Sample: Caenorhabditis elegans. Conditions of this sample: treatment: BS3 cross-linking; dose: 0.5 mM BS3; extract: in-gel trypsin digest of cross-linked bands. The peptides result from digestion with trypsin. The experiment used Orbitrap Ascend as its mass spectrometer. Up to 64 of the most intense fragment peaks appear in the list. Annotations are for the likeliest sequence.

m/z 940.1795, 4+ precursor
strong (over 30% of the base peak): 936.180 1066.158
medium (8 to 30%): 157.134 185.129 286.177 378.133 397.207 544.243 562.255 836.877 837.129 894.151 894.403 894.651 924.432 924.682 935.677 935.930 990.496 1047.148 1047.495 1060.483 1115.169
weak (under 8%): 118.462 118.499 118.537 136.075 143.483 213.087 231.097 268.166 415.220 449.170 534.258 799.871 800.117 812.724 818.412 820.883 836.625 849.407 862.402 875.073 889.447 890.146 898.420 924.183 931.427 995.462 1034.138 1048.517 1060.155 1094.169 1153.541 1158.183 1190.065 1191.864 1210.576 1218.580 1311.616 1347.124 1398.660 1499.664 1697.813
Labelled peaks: 818.412 is y6, 889.447 is y7, 990.496 is y8, 1210.576 is y10, 1398.660 is y12, 534.258 is y14 3+, 1697.813 is y15, 849.407 is y15 2+, 1218.580 is y21 2+, 812.724 is y21 3+, 1347.124 is y24 2+, 898.420 is y24 3+, 995.462 is y26 3+, 1066.158 is y28 3+, 1115.169 is y29 3+, 1158.183 is y30 3+, 1191.864 is y31 3+, 894.151 is y31 4+, 185.129 is b2, 286.177 is b3, 415.220 is b4, 562.255 is b5, 268.166 is b3-H2O, 397.207 is b4-H2O, 544.243 is b5-H2O, 157.134 is a2, 924.183 is parent-CH4SO 4+, 935.677 is parent-H2O 4+, 935.930 is parent-NH3 4+, 213.087 is PD internal, 231.097 is TE internal, 378.133 is TEM(+15.99) internal, 136.075 is imm. Y, 894.403 is y31 4+ 13C, 894.651 is y31 4+ 13C2, 924.432 is parent-CH4SO 4+ 13C, 924.682 is parent-CH4SO 4+ 13C2, 936.180 is parent-NH3 4+ 13C
Best hit: ALTEM(+15.99)PDYQAADERPNNQPTTSTYGTANTE(+57.02)NRK
Probability correct: 30%
Other possibilities: ALTEM(+15.99)PDYQAADERPNNQPTTSTYGTANTENRK(+57.02), 10%
Localization is not certain.
Measured neutral mass: 3756.689 Da